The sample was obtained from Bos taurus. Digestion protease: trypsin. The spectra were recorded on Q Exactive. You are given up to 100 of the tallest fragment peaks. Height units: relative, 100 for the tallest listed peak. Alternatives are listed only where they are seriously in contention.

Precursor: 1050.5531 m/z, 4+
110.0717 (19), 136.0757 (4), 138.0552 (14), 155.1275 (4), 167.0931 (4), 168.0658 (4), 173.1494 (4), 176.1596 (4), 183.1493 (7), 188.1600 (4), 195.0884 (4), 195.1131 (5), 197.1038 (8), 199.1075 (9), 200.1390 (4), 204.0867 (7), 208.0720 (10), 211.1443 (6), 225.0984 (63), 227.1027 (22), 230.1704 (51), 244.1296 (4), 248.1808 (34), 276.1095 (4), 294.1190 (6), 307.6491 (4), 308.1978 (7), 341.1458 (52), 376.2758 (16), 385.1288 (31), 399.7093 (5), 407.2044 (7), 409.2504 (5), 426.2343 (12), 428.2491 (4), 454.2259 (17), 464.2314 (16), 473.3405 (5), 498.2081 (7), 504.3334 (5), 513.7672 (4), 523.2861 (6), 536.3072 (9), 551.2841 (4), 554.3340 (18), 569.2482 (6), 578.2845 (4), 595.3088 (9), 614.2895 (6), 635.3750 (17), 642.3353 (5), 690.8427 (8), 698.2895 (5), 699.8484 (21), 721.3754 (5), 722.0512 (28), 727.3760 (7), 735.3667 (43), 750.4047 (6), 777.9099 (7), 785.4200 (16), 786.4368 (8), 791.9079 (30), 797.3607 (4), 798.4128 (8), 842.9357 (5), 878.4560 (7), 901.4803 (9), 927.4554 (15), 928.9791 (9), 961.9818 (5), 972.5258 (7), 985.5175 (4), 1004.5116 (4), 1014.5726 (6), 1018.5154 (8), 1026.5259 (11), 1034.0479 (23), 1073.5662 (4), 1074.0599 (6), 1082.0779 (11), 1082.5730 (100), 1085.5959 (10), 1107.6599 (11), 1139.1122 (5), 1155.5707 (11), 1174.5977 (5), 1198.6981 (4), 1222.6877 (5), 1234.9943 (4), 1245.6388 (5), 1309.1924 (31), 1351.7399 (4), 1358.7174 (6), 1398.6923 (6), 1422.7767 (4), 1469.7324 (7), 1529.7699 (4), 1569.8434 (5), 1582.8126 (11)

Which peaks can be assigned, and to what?
110.0717: H immonium, 183.1493: int. IP-CO, 195.1131: int. PP, 197.1038: a2, 199.1075: int. PE-CO, 211.1443: int. IP, 225.0984: b2, 227.1027: int. PE, 230.1704: whole tag, 308.1978: int. LPP, 341.1458: int. PEN, 376.2758: y1, 385.1288: b3, 498.2081: b4, 536.3072: y2, 551.2841: int. PENLP, 554.3340: y5(2+), 569.2482: b5, 595.3088: int. PPLTAD, 635.3750: y3, 642.3353: b9(2+), 690.8427: b10-H2O(2+), 698.2895: b6, 699.8484: b10(2+), 722.0512: y15(3+), 735.3667: b11(2+), 750.4047: y4, 785.4200: y9(2+), 791.9079: b12(2+), 797.3607: b7, 842.9357: y10(2+), 878.4560: y11(2+), 928.9791: y12(2+), 961.9818: b15(2+), 985.5175: y13(2+), 1018.5154: b16(2+), 1034.0479: y14(2+), 1073.5662: y15-H2O(2+), 1074.0599: y15-NH3(2+), 1082.5730: y15(2+), 1107.6599: y5, 1139.1122: y16(2+), 1222.6877: y6, 1309.1924: y19(2+), 1351.7399: y7, 1398.6923: b10, 1422.7767: y8, 1469.7324: b11, 1569.8434: y9, 1582.8126: b12

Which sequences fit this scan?
SHC(+57.02)IAEVEK(+229.16)DAIPENLPPLTADFAEDK(+229.16)DVC(+57.02)K(+229.16), almost certain

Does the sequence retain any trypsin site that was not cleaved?
2, located after K9 and K27.

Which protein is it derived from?
Albumin (ALB, P02769), residues 310 to 340.

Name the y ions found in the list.
y1, y2, y3, y4, y5, y6, y7, y8, y9, y10, y11, y12, y13, y14, y15, y16 and y19.

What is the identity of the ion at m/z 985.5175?
m/z 985.5175 is identified as y13(2+), representing the last 13 residues (LTADFAEDKDVCK), charge 2+.